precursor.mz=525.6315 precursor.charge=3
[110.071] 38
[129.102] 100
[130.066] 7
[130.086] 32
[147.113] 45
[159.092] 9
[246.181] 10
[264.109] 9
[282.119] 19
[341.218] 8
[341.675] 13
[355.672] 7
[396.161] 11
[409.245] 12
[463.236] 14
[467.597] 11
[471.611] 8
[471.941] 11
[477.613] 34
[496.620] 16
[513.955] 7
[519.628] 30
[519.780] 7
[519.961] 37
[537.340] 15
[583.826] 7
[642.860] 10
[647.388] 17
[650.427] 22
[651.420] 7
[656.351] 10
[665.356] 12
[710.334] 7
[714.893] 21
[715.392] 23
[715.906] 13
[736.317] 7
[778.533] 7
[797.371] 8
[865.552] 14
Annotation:
147.113: y1
246.181: y2
409.245: y3
537.340: y4
650.427: y5
865.552: y7
647.388: y10²⁺
477.613: y11³⁺
496.620: y12³⁺
282.119: b3
396.161: b4
710.334: b6
355.672: b6²⁺
797.371: b7
463.236: b8²⁺
519.780: b9²⁺
583.826: b10²⁺
665.356: b11²⁺
714.893: b12²⁺
129.102: y1-H2O
130.086: y1-NH3
264.109: b3-H2O
656.351: b11-H2O²⁺
519.628: precursor-H2O³⁺
519.961: precursor-NH3³⁺
110.071: Imm-H
159.092: Imm-W
715.392: b12²⁺ isotope
Peptide candidates:
#1 SGHNKWSKIKYVK, probability 99%
PTMs: none
Chemical formula: C73H115N21O18
Calculated monoisotopic mass: 1573.8729 Da
Precursor mass error: -0.1 ppm
Share of listed intensity explained: 85%
Bonds covered: 11 of 12
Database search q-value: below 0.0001
From protein: Probable transcriptional regulatory protein Amuc_0709 (Amuc_0709, B2UQ11)
Position in protein: 2-14
Organism: Akkermansia muciniphila
Measured neutral mass: 1573.873 Da

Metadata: The biological source of the sample is Akkermansia muciniphila ATCC BAA-835. Sample details: strain: MucT (ATCC BAA-835); material: cells; medium: basal medium; treatment: vehicle control; time: 12 h. For digestion, trypsin was used. Acquired on Orbitrap Exploris 480 with HCD.